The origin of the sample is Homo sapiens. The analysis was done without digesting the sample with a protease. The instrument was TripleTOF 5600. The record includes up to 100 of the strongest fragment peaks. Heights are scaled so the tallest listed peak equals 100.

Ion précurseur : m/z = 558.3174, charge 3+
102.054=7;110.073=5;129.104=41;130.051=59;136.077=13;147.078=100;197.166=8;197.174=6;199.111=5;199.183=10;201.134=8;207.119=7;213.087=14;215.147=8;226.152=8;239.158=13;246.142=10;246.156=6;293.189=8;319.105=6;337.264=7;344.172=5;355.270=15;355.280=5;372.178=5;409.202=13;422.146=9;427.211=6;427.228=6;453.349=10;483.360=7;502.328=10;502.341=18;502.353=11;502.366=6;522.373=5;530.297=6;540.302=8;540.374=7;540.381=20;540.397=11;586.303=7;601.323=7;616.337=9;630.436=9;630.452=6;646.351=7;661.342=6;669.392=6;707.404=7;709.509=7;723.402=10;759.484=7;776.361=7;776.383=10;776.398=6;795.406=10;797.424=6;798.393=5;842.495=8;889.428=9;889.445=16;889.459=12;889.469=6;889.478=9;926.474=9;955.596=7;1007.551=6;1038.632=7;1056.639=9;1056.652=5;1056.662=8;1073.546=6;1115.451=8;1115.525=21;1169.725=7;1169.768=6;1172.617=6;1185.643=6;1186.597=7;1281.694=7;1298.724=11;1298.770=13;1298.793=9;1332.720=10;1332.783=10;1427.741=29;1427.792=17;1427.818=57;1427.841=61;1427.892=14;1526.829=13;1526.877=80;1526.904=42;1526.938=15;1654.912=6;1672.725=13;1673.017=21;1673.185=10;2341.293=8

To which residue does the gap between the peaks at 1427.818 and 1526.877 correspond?
Gap of 99.059 observed, consistent with residue mass 99.068 for valine (V).

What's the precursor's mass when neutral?
Computed: 1671.930 Da. Method: (m/z − 1.00728) × 3.

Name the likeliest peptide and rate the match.
KLIFKPDLTLEEVQ (near certain)

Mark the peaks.
147.078 is y1, 1526.877 is b13, 130.051 is y1-NH3, 1427.818 is b12, 502.341 is b4, 355.270 is b3, 1526.829 is y13-H2O, 1298.770 is b11, 246.142 is y2, 630.436 is b5, 1056.639 is b9, 540.302 is internal PDLTL, 955.596 is b8, 102.054 is Imm-E, 1038.632 is b9-H2O, 337.264 is b3-H2O, 1169.725 is b10, 586.303 is y10++, 372.178 is internal LEE